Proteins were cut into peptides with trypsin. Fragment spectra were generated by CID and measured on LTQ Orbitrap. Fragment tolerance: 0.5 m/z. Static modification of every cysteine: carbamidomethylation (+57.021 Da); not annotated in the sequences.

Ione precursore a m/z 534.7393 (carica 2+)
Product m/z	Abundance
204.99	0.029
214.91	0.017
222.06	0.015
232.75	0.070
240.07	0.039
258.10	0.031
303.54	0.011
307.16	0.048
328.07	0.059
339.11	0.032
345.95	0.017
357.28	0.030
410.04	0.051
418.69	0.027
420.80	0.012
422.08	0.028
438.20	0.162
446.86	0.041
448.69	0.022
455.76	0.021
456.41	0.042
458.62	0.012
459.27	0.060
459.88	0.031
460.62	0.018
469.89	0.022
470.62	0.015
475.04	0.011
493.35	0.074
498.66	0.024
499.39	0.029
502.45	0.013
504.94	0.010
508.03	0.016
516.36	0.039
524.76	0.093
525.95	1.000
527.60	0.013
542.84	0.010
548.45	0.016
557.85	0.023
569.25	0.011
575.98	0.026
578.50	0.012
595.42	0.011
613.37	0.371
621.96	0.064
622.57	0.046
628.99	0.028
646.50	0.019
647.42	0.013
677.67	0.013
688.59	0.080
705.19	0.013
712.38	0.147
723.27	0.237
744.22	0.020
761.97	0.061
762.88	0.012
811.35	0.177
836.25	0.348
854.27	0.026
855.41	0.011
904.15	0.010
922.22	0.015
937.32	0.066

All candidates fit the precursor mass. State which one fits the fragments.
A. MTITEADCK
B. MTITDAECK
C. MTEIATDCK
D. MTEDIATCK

A, sequence MTITEADCK. A count of matched b and y ions gives 15 for A, 11 for B, 10 for C and 8 for D.

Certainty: secure, 99%
Ion assignments: [(204.99, "a2"), (307.16, "y2"), (328.07, "b3-H2O"), (418.69, "y7²⁺"), (422.08, "y3"), (525.95, "p-H2O²⁺"), (575.98, "b5"), (723.27, "y6"), (836.25, "y7"), (937.32, "y8")]